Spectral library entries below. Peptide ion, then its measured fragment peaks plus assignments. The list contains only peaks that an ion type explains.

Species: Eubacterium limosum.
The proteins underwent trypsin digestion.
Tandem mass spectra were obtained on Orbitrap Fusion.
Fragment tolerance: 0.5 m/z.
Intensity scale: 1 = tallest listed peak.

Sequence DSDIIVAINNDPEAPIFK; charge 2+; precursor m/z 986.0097
504.31 0.856 = y4
505.29 0.177 = y4 isotope
544.27 0.091 = b5
575.37 0.110 = y5
643.30 0.254 = b6
714.28 0.229 = b7
715.34 0.115 = b7 isotope
801.40 0.453 = y7
802.40 0.250 = y7 isotope
827.45 0.475 = b8 or y15++
916.42 0.147 = y8
977.28 0.133 = prec-H2O++
977.90 0.095 = prec-NH3++
1030.39 0.157 = y9
1055.46 0.119 = b10
1144.50 0.617 = y10
1145.46 0.362 = y10 isotope
1170.46 0.295 = b11
1171.45 0.168 = b11 isotope
1257.60 0.215 = y11
1258.58 0.160 = y11 isotope
1328.59 0.332 = y12
1329.61 0.263 = y12 isotope
1396.55 0.084 = b13
1427.65 0.214 = y13
1428.74 0.146 = y13 isotope
1450.58 0.217 = b14-NH3
1451.64 0.112 = b14-NH3 isotope
1467.61 1.000 = b14
1468.58 0.631 = b14 isotope
1677.77 0.183 = b16
1678.72 0.146 = b16 isotope
P(correct): 0.99